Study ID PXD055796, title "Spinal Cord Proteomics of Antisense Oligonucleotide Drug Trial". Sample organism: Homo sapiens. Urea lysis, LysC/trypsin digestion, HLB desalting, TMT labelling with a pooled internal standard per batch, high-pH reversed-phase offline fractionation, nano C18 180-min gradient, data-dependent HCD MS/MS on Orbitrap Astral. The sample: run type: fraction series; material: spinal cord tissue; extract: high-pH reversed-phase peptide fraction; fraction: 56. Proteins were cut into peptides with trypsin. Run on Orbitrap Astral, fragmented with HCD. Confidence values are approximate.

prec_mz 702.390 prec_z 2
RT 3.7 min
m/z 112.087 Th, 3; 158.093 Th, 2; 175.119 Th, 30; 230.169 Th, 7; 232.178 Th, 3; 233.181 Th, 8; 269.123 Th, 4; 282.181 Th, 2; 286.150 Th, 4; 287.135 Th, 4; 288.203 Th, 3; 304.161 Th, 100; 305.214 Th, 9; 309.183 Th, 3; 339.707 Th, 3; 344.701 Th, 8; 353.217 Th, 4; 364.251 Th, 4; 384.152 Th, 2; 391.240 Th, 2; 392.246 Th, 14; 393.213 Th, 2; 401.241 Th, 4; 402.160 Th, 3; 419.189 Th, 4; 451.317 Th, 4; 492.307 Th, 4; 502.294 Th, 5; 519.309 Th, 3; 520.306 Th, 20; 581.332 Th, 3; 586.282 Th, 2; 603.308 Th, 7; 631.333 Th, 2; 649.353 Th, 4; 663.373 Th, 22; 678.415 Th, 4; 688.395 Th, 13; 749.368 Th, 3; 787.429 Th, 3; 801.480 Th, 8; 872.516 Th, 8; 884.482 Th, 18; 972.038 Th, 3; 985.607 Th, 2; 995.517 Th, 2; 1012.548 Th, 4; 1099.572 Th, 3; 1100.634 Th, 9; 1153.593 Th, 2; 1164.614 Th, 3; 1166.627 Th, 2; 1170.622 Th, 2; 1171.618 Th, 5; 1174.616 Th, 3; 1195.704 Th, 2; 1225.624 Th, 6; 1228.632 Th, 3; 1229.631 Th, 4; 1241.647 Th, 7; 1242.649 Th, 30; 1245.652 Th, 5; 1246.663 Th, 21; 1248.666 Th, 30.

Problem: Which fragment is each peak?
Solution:
175.119  y1+
304.161  y2+
419.189  y3+
603.308  y5+
787.429  y7+
884.482  y8+
1012.548  y9+
392.246  b1+
520.306  b2+
688.395  b4+
801.480  b5+
872.516  b6+
985.607  b7+
1100.634  b8+
158.093  y1-NH3+
286.150  y2-H2O+
287.135  y2-NH3+
402.160  y3-NH3+
586.282  y5-NH3+
995.517  y9-NH3+
502.294  b2-H2O+
364.251  a1+
492.307  a2+
282.181  int PAL
353.217  int PALA
581.332  int PALALD
112.087  R-NH3 immonium
305.214  cleaved tag

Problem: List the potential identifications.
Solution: {"[+304.2071]-SQPALALDER": "high"}

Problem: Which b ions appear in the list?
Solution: b1, b2, b4, b5, b6, b7 and b8.

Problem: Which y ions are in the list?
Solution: y1, y2, y3, y5, y7, y8 and y9.

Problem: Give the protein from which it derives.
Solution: Microtubule-associated protein 1B (MAP1B, P46821), residues 1486 to 1495.